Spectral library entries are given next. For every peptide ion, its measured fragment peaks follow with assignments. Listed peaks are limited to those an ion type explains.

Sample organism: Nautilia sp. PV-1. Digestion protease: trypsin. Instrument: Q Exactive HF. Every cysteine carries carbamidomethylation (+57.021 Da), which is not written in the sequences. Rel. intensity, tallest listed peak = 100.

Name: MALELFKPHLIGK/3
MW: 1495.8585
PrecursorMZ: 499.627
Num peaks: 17
104.053 35 imm(M)
110.072 14 imm(H)
120.081 36 imm(F)
129.102 100 y1-H2O+
130.086 11 y1-NH3+
147.113 16 y1+
175.090 47 a2+
203.084 30 b2+
204.134 51 y2+
215.139 16 int. LE-CO
235.119 15 int. PH
243.134 43 int. LE
314.170 13 int. ALE
317.217 12 y3+
476.296 10 int. KPHL
664.410 58 y6+
939.576 11 y8+
Match confidence: confident

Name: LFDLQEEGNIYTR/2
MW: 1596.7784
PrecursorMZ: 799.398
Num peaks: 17
120.081 41 imm(F)
136.075 20 imm(Y)
175.119 11 y1+
201.123 12 int. DL-CO
229.118 9 int. DL
233.165 49 a2+
242.149 10 int. LQ
261.160 17 b2+
376.186 78 b3+
439.230 28 y3+
723.379 51 y6+
852.421 41 y7+
981.459 100 y8+
1092.500 14 y9-NH3+
1109.520 59 y9+
1222.602 13 y10+
1337.636 61 y11+
Match confidence: confident

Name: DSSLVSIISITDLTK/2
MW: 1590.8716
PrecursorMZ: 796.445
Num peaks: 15
129.102 16 y1-H2O+
173.128 13 int. SL-CO
201.123 55 int. SL
229.118 50 int. DL
272.088 53 b3-H2O+
290.098 19 b3+
385.171 52 b4-H2O+
403.182 35 b4+
577.317 14 y5+
690.400 16 y6+
777.437 70 y7+
890.516 77 y8+
1003.594 19 y9+
1090.634 100 y10+
1189.696 48 y11+
Match confidence: confident

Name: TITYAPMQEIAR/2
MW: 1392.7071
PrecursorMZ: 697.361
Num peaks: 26
101.071 2 imm(Q)
102.055 2 imm(E)
104.053 2 imm(M)
136.075 5 imm(Y)
175.118 6 y1+
187.144 66 a2+
215.139 27 b2+
237.123 20 int. TY-CO
265.117 17 int. TY
298.175 13 b3-H2O+
316.186 16 b3+
318.145 2 int. TYA-H2O
336.154 5 int. TYA
422.720 19 y7++
458.240 6 y8++
461.238 5 b4-H2O+
486.202 2 int. PMQE
488.282 2 y4+
616.342 3 y5+
747.380 2 y6+
827.404 3 y7-NH3+
844.433 100 y7+
915.470 42 y8+
1078.533 27 y9+
1131.541 2 b10-NH3+
1179.579 51 y10+
Match confidence: confident